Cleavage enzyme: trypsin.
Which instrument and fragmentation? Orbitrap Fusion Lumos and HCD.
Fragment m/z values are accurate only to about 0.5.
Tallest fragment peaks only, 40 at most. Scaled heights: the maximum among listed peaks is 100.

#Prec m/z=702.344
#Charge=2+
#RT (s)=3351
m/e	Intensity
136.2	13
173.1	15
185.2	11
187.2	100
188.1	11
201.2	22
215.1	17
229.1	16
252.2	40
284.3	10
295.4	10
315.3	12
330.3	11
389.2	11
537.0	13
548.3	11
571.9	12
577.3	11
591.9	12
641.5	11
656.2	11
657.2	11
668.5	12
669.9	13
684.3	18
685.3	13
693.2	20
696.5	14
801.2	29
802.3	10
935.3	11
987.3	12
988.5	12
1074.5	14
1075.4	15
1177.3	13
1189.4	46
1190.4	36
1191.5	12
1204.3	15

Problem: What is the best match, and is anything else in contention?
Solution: TIDSWMSTMVPK[Label:13C(6)15N(2)], probability 0.99

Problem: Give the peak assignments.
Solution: 187.2 -> a2; 215.1 -> b2; 252.2 -> y2; 330.3 -> b3; 389.2 -> a4; 693.2 -> p-H2O^2; 801.2 -> y7; 802.3 -> y7 M+1; 987.3 -> y8; 1074.5 -> y9; 1189.4 -> y10; 1190.4 -> y10 M+1